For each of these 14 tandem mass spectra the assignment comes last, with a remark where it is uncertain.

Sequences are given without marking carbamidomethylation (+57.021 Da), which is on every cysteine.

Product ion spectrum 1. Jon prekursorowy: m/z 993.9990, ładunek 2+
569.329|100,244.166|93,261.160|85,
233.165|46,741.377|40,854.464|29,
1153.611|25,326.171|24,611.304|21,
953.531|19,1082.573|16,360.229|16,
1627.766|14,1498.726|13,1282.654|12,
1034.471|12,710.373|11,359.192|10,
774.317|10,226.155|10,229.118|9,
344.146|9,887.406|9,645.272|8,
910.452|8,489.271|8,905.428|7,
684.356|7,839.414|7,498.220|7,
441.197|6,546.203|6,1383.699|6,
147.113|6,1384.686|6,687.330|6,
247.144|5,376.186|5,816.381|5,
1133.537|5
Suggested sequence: LFVEDTEAEVLGDPLDPK
How sure: 99%
Modifications: none; Elemental formula: C89H139N19O32; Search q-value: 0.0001
Labelled peaks:
569.329|100 "y5+",244.166|93 "y2+",261.160|85 "b2+",
233.165|46 "a2+",741.377|40 "y7+",854.464|29 "y8+",
1153.611|25 "y11+",326.171|24 "int(DPL)",611.304|21 "?",
953.531|19 "y9+",1082.573|16 "y10+",360.229|16 "b3+",
1627.766|14 "y15+",1498.726|13 "y14+",1282.654|12 "y12+",
1034.471|12 "b9+",710.373|11 "?",359.192|10 "y3+",
774.317|10 "?",226.155|10 "y2-H2O+",229.118|9 "int(VE)",
344.146|9 "int(VED)",887.406|9 "?",645.272|8 "?",
910.452|8 "?",489.271|8 "b4+",905.428|7 "b8+",
684.356|7 "y6+",839.414|7 "?",498.220|7 "?",
441.197|6 "int(DPLD)",546.203|6 "?",1383.699|6 "y13+",
147.113|6 "y1+",1384.686|6 "?",687.330|6 "b6-H2O+",
247.144|5 "int(FV)",376.186|5 "int(FVE)",816.381|5 "b7-H2O+",
1133.537|5 "b10+"

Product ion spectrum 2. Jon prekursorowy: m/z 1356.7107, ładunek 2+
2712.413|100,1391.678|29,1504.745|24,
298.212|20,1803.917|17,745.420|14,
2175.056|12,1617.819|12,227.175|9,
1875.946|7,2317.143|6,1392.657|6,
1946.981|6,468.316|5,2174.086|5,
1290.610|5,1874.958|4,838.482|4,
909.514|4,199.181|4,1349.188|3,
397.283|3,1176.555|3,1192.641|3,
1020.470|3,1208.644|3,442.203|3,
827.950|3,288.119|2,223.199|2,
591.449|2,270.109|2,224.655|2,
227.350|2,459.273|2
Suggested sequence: LLAVAANNAAWLITNGVCDRAELEK
How sure: 99%
Modifications: only the fixed ones; Elemental formula: C118H194N34O37S; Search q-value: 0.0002
Labelled peaks:
2712.413|100 "prec+",1391.678|29 "y12+",1504.745|24 "y13+",
298.212|20 "b3+",1803.917|17 "y15+",745.420|14 "y6+",
2175.056|12 "?",1617.819|12 "y14+",227.175|9 "b2+",
1875.946|7 "y16+ isotope",2317.143|6 "?",1392.657|6 "?",
1946.981|6 "?",468.316|5 "b5+",2174.086|5 "y19+",
1290.610|5 "y11+",1874.958|4 "y16+",838.482|4 "b9+",
909.514|4 "b10+",199.181|4 "a2+",1349.188|3 "?",
397.283|3 "b4+",1176.555|3 "y10+",1192.641|3 "?",
1020.470|3 "y8+",1208.644|3 "?",442.203|3 "?",
827.950|3 "?",288.119|2 "?",223.199|2 "?",
591.449|2 "?",270.109|2 "?",224.655|2 "?",
227.350|2 "?",459.273|2 "?"

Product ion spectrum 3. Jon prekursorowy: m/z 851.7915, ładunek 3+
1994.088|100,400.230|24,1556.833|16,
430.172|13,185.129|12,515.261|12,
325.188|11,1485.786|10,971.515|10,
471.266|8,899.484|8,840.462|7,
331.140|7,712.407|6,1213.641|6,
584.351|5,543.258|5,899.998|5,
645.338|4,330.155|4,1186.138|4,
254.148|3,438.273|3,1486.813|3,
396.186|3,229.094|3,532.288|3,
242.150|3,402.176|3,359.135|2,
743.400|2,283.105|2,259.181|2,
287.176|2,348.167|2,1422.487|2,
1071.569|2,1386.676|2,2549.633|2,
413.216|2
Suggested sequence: ALGNGFPVGAIAGSKEIMQQLAPAGR
How sure: 99%
Modifications: none; Elemental formula: C112H185N33O33S; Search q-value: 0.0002
Labelled peaks:
1994.088|100 "y20+",400.230|24 "y4+",1556.833|16 "y15+",
430.172|13 "?",185.129|12 "b2+",515.261|12 "?",
325.188|11 "int(PVGA)",1485.786|10 "y14+",971.515|10 "y9+",
471.266|8 "y5+",899.484|8 "y18++",840.462|7 "y8+",
331.140|7 "?",712.407|6 "y7+",1213.641|6 "y11+",
584.351|5 "y6+",543.258|5 "b6-NH3+",899.998|5 "?",
645.338|4 "?",330.155|4 "?",1186.138|4 "?",
254.148|3 "int(PVG)",438.273|3 "int(PVGAI)",1486.813|3 "?",
396.186|3 "b5-NH3+",229.094|3 "int(GNG)",532.288|3 "?",
242.150|3 "b3+",402.176|3 "?",359.135|2 "?",
743.400|2 "y14++",283.105|2 "?",259.181|2 "?",
287.176|2 "?",348.167|2 "?",1422.487|2 "?",
1071.569|2 "?",1386.676|2 "?",2549.633|2 "?",
413.216|2 "b5+"

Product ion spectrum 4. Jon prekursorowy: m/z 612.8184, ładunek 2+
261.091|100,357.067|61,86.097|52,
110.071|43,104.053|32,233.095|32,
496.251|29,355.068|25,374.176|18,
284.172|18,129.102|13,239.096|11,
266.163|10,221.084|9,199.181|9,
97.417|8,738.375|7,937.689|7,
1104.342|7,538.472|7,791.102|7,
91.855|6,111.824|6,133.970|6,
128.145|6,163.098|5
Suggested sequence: MEILEIPDHK
How sure: 99%
Modifications: none; Elemental formula: C54H89N13O17S; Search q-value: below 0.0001
Labelled peaks:
261.091|100 "b2+",357.067|61 "?",86.097|52 "imm L/I",
110.071|43 "imm H",104.053|32 "imm M",233.095|32 "a2+",
496.251|29 "y4+",355.068|25 "?",374.176|18 "b3+",
284.172|18 "y2+",129.102|13 "y1-H2O+",239.096|11 "?",
266.163|10 "y2-H2O+",221.084|9 "?",199.181|9 "?",
97.417|8 "?",738.375|7 "y6+",937.689|7 "?",
1104.342|7 "?",538.472|7 "?",791.102|7 "?",
91.855|6 "?",111.824|6 "?",133.970|6 "?",
128.145|6 "?",163.098|5 "?"

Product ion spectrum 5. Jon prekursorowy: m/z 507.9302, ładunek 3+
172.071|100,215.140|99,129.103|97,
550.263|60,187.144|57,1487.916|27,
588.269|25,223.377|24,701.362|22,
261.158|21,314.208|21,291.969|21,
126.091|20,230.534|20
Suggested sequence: GNIISKEMVGTMNK
How sure: 60%
Labelled peaks:
172.071|100 "b2+",215.140|99 "?",129.103|97 "y1-H2O+",
550.263|60 "y5+",187.144|57 "?",1487.916|27 "?",
588.269|25 "?",223.377|24 "?",701.362|22 "?",
261.158|21 "y2+",314.208|21 "int(IIS)",291.969|21 "?",
126.091|20 "?",230.534|20 "?"

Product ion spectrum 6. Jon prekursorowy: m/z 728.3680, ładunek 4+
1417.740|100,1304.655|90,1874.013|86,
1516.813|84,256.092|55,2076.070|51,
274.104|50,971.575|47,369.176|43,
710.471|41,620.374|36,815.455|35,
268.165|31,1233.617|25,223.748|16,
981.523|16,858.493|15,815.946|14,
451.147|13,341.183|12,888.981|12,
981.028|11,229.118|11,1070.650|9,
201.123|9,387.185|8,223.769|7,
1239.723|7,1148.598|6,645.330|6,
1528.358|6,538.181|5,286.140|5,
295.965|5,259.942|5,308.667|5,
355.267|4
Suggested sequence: DASILDGYDSPFLVLASTDDRELNRK
How sure: 90%
Modifications: none; Elemental formula: C126H200N34O45; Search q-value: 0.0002
Labelled peaks:
1417.740|100 "y12+",1304.655|90 "y11+",1874.013|86 "y16+",
1516.813|84 "y13+",256.092|55 "b3-H2O+",2076.070|51 "y18+",
274.104|50 "b3+",971.575|47 "?",369.176|43 "b4-H2O+",
710.471|41 "?",620.374|36 "?",815.455|35 "y14++",
268.165|31 "?",1233.617|25 "y10+",223.748|16 "?",
981.523|16 "y17++ isotope",858.493|15 "?",815.946|14 "?",
451.147|13 "int(DGYD)",341.183|12 "?",888.981|12 "y15++",
981.028|11 "y17++",229.118|11 "int(LD)",1070.650|9 "?",
201.123|9 "int(SI)",387.185|8 "b4+",223.769|7 "?",
1239.723|7 "?",1148.598|6 "y20++",645.330|6 "?",
1528.358|6 "?",538.181|5 "?",286.140|5 "int(LDG)",
295.965|5 "?",259.942|5 "?",308.667|5 "?",
355.267|4 "?"

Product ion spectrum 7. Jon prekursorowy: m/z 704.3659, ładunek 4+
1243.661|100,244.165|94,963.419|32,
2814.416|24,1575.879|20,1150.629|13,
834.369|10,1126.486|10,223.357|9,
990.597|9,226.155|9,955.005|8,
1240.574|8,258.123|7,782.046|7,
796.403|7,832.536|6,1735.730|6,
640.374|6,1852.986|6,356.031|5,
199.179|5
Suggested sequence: NREFSAEEYIHQVLERIEVVEPK
How sure: 60%
Labelled peaks:
1243.661|100 "?",244.165|94 "y2+",963.419|32 "b8+",
2814.416|24 "?",1575.879|20 "y13+",1150.629|13 "?",
834.369|10 "b7+",1126.486|10 "b9+",223.357|9 "?",
990.597|9 "?",226.155|9 "y2-H2O+",955.005|8 "?",
1240.574|8 "?",258.123|7 "?",782.046|7 "?",
796.403|7 "?",832.536|6 "?",1735.730|6 "?",
640.374|6 "?",1852.986|6 "?",356.031|5 "?",
199.179|5 "?"

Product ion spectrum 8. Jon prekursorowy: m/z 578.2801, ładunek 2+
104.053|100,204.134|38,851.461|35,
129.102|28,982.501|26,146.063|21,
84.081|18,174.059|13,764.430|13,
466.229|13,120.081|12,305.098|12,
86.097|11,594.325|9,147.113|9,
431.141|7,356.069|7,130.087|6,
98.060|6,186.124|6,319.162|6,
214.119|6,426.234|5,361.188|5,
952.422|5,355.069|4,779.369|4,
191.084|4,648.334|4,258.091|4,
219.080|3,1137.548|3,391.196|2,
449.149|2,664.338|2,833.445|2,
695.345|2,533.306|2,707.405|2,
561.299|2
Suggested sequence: [Acetyl]-MMSGLKFDGK
How sure: 99%
Modifications: acetylation on the N-terminus; Elemental formula: C50H82N12O15S2; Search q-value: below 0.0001
Labelled peaks:
104.053|100 "imm M",204.134|38 "y2+",851.461|35 "y8+",
129.102|28 "y1-H2O+",982.501|26 "y9+",146.063|21 "a1+",
84.081|18 "imm K-NH3",174.059|13 "b1+",764.430|13 "y7+",
466.229|13 "y4+",120.081|12 "imm F",305.098|12 "b2+",
86.097|11 "imm L/I",594.325|9 "y5+",147.113|9 "y1+",
431.141|7 "b4-H2O+",356.069|7 "?",130.087|6 "y1-NH3+",
98.060|6 "?",186.124|6 "y2-H2O+",319.162|6 "y3+",
214.119|6 "?",426.234|5 "y8++",361.188|5 "?",
952.422|5 "b8+",355.069|4 "?",779.369|4 "?",
191.084|4 "int(MS-CO)",648.334|4 "?",258.091|4 "?",
219.080|3 "int(MS)",1137.548|3 "?",391.196|2 "int(KFD)",
449.149|2 "b4+",664.338|2 "?",833.445|2 "y8-H2O+",
695.345|2 "?",533.306|2 "?",707.405|2 "y6+",
561.299|2 "?"

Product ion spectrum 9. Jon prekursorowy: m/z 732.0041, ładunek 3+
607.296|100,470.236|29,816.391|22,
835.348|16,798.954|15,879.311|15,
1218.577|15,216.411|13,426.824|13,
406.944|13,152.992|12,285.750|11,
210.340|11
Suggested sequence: TRPDHPEVGNQM[Oxidation]YDLYSR
How sure: 60%
Labelled peaks:
607.296|100 "b5+",470.236|29 "b4+",816.391|22 "y6+",
835.348|16 "?",798.954|15 "?",879.311|15 "?",
1218.577|15 "?",216.411|13 "?",426.824|13 "?",
406.944|13 "?",152.992|12 "?",285.750|11 "?",
210.340|11 "?"

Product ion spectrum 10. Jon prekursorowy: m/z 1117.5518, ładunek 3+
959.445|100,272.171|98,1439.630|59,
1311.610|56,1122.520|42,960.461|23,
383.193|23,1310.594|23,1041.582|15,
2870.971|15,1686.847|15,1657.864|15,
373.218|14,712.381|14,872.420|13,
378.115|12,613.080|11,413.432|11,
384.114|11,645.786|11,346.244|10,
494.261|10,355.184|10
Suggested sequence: LLRPADLDFGPIDMMIIESTYSQNEQTPR
How sure: 90%
Modifications: none; Elemental formula: C146H232N38O48S2; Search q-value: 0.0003
Labelled peaks:
959.445|100 "y8+",272.171|98 "y2+",1439.630|59 "y12+",
1311.610|56 "?",1122.520|42 "y9+",960.461|23 "?",
383.193|23 "int(GPID)",1310.594|23 "y11+",1041.582|15 "?",
2870.971|15 "?",1686.847|15 "?",1657.864|15 "?",
373.218|14 "y3+",712.381|14 "b13++",872.420|13 "y7+",
378.115|12 "int(DMM)",613.080|11 "?",413.432|11 "?",
384.114|11 "?",645.786|11 "?",346.244|10 "?",
494.261|10 "?",355.184|10 "?"

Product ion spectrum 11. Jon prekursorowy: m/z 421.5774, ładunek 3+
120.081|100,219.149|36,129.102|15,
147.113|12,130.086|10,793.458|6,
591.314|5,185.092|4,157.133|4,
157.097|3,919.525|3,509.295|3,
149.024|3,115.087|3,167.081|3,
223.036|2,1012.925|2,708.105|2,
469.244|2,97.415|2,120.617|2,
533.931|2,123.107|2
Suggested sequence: VFPSLKEMLAK
How sure: 90%
Modifications: none; Elemental formula: C59H99N13O15S; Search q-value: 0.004
Labelled peaks:
120.081|100 "imm F",219.149|36 "a2+",129.102|15 "y1-H2O+",
147.113|12 "y1+",130.086|10 "y1-NH3+",793.458|6 "?",
591.314|5 "y5+",185.092|4 "int(PS)",157.133|4 "?",
157.097|3 "int(PS-CO)",919.525|3 "y8+",509.295|3 "?",
149.024|3 "?",115.087|3 "?",167.081|3 "int(PS-H2O)",
223.036|2 "?",1012.925|2 "?",708.105|2 "?",
469.244|2 "?",97.415|2 "?",120.617|2 "?",
533.931|2 "?",123.107|2 "?"

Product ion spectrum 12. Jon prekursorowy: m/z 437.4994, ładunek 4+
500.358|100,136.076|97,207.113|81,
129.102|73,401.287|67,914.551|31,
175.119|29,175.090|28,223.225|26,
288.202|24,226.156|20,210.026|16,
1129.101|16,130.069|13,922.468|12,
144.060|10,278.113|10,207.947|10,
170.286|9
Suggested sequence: MAYNPKKPMSVVLLR
How sure: 90%
Modifications: none; Elemental formula: C79H135N21O19S2; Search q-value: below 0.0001
Labelled peaks:
500.358|100 "y4+",136.076|97 "imm Y",207.113|81 "?",
129.102|73 "?",401.287|67 "y3+",914.551|31 "y8+",
175.119|29 "y1+",175.090|28 "a2+",223.225|26 "?",
288.202|24 "y2+",226.156|20 "int(PK)",210.026|16 "?",
1129.101|16 "?",130.069|13 "?",922.468|12 "?",
144.060|10 "?",278.113|10 "int(YN)",207.947|10 "?",
170.286|9 "?"

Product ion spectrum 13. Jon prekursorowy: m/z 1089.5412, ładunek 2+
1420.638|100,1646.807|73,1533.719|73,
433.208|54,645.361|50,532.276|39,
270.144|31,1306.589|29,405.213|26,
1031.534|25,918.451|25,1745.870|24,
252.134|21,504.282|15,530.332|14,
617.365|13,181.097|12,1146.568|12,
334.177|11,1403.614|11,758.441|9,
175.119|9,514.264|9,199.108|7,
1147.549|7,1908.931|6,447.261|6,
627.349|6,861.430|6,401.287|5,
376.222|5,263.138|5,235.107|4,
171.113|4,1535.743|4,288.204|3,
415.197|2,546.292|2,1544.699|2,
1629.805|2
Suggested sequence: PTAYVLINCDLGSEDEIIR
How sure: 85%
Close rivals: PTAYVLINCDLGSEEDIIR (confidence 10%)
Modifications: only the fixed ones; Elemental formula: C94H152N24O33S; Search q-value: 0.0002
Labelled peaks (top candidate):
1420.638|100 "y12+",1646.807|73 "y14+",1533.719|73 "b14+",
433.208|54 "b4+",645.361|50 "b6+",532.276|39 "b5+",
270.144|31 "b3+",1306.589|29 "y11+",405.213|26 "a4+",
1031.534|25 "y9+",918.451|25 "y8+",1745.870|24 "y15+",
252.134|21 "b3-H2O+",504.282|15 "a5+",530.332|14 "y4+",
617.365|13 "a6+",181.097|12 "b2-H2O+",1146.568|12 "y10+",
334.177|11 "int(AYV)",1403.614|11 "y12-NH3+",758.441|9 "b7+",
175.119|9 "y1+",514.264|9 "b5-H2O+",199.108|7 "b2+",
1147.549|7 "b10+",1908.931|6 "y16+",447.261|6 "int(AYVL)",
627.349|6 "b6-H2O+",861.430|6 "y7+",401.287|5 "y3+",
376.222|5 "int(YVL)",263.138|5 "int(YV)",235.107|4 "int(AY)",
171.113|4 "a2+",1535.743|4 "?",288.204|3 "y2+",
415.197|2 "b4-H2O+",546.292|2 "?",1544.699|2 "?",
1629.805|2 "?"

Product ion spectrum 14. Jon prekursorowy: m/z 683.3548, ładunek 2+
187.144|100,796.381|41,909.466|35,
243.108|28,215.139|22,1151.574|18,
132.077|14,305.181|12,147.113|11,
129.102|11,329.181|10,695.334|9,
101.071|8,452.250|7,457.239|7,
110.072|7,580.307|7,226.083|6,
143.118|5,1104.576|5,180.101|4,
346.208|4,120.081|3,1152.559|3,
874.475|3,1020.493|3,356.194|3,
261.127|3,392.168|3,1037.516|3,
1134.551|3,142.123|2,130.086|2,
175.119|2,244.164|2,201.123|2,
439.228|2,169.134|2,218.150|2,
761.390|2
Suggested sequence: TINQLTDQFSAK
How sure: 99%
Modifications: none; Elemental formula: C59H96N16O21; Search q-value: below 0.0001
Labelled peaks:
187.144|100 "a2+",796.381|41 "y7+",909.466|35 "y8+",
243.108|28 "int(NQ)",215.139|22 "b2+",1151.574|18 "y10+",
132.077|14 "?",305.181|12 "y3+",147.113|11 "y1+",
129.102|11 "y1-H2O+",329.181|10 "b3+",695.334|9 "y6+",
101.071|8 "imm Q",452.250|7 "y4+",457.239|7 "b4+",
110.072|7 "?",580.307|7 "y5+",226.083|6 "?",
143.118|5 "?",1104.576|5 "?",180.101|4 "?",
346.208|4 "?",120.081|3 "imm F",1152.559|3 "?",
874.475|3 "?",1020.493|3 "y9-NH3+",356.194|3 "int(INQ)",
261.127|3 "?",392.168|3 "?",1037.516|3 "y9+",
1134.551|3 "y10-NH3+",142.123|2 "?",130.086|2 "y1-NH3+",
175.119|2 "?",244.164|2 "?",201.123|2 "y2-NH3+",
439.228|2 "b4-H2O+",169.134|2 "?",218.150|2 "y2+",
761.390|2 "?"

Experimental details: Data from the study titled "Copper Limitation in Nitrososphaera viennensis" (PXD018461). Sample origin: Nitrososphaera viennensis EN76. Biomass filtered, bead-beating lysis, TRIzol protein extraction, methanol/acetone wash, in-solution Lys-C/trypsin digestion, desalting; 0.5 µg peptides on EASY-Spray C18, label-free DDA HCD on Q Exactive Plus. Proteins were proteolysed with trypsin. What were the spectra measured on? Q Exactive Plus. Note that fragments of known charge are reported as if singly charged.